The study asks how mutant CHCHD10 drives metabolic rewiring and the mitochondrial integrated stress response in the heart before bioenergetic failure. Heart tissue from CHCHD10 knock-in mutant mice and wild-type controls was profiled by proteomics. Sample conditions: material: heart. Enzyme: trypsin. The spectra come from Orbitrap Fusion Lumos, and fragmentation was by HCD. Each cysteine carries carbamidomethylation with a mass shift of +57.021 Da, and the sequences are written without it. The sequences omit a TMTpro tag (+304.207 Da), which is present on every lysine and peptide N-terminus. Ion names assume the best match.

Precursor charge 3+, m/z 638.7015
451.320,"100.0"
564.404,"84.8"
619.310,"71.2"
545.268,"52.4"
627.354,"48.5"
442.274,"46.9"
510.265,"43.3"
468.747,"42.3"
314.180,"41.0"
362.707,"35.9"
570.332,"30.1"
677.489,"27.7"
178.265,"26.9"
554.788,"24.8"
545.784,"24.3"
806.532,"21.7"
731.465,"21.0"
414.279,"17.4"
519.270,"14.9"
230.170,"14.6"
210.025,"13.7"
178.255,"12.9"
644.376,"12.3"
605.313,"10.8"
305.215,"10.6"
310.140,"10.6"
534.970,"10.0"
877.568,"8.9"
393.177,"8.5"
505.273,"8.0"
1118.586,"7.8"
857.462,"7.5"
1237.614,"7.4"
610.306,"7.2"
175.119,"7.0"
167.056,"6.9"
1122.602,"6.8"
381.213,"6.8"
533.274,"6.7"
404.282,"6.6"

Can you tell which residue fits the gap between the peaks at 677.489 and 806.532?
The two peaks differ by 129.043; this matches glutamate (E), residue mass 129.043.

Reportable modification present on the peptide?
No.

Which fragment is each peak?
305.22 is whole tag, 310.14 is PPD internal, 314.18 is b_3^2, 362.71 is b_4^2, 414.28 is a_1, 442.27 is b_1, 451.32 is y_1, 468.75 is b_6^2, 510.27 is b_7-H2O^2, 519.27 is b_7^2, 545.78 is b_8-H2O^2, 554.79 is b_8^2, 564.40 is y_2, 570.33 is b_2, 610.31 is b_9-H2O^2, 619.31 is b_9^2, 627.35 is b_3, 644.38 is y_9^2, 677.49 is y_3, 806.53 is y_4, 877.57 is y_5, 1237.61 is b_9

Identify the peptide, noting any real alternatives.
1. HQGPPDTAEIIK | high

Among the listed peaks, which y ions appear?
y1, y2, y3, y4, y5 and y9.

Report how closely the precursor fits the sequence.
The error is -2.1 ppm, given a calculated m/z of 638.7029.

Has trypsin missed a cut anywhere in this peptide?
Zero missed sites.